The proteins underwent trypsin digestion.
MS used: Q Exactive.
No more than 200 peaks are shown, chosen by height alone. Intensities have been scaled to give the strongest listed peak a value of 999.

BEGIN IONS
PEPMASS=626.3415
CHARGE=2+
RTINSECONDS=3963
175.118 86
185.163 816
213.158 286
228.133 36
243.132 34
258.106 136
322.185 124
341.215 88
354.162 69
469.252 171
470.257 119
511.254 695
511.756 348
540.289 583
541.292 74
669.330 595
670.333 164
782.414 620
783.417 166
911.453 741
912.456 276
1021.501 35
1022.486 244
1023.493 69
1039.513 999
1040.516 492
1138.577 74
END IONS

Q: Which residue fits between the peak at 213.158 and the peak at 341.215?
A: Delta = 128.057; match: glutamine (Q) (residue mass 128.059).

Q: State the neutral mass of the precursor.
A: Multiplying (m/z − 1.00728) by 2 gives a neutral mass of 1250.668 Da.

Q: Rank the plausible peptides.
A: IVQELEAFFR - confident, 99%

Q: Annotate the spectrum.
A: y1 = 175.12 | a2 = 185.16 | b2 = 213.16 | VQ internal = 228.13 | EL internal = 243.13 | QE internal = 258.11 | y2 = 322.19 | b3 = 341.22 | y3 = 469.25 | VQEL internal = 470.26 | y8-H2O(2+) = 511.25 | y8-H2O(2+) isotope = 511.76 | y4 = 540.29 | y4 isotope = 541.29 | y5 = 669.33 | y5 isotope = 670.33 | y6 = 782.41 | y6 isotope = 783.42 | y7 = 911.45 | y7 isotope = 912.46 | y8-H2O = 1021.50 | y8-NH3 = 1022.49 | y8-NH3 isotope = 1023.49 | y8 = 1039.51 | y8 isotope = 1040.52 | y9 = 1138.58

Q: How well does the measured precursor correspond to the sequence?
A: The expected m/z is 626.3402, making the error +2.0 ppm.

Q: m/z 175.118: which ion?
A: At m/z 175.118 the ion is y1, which denotes the last residue (R), charge 1+.

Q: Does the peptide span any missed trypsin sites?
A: Count: 0.

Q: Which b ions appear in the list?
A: b2 and b3.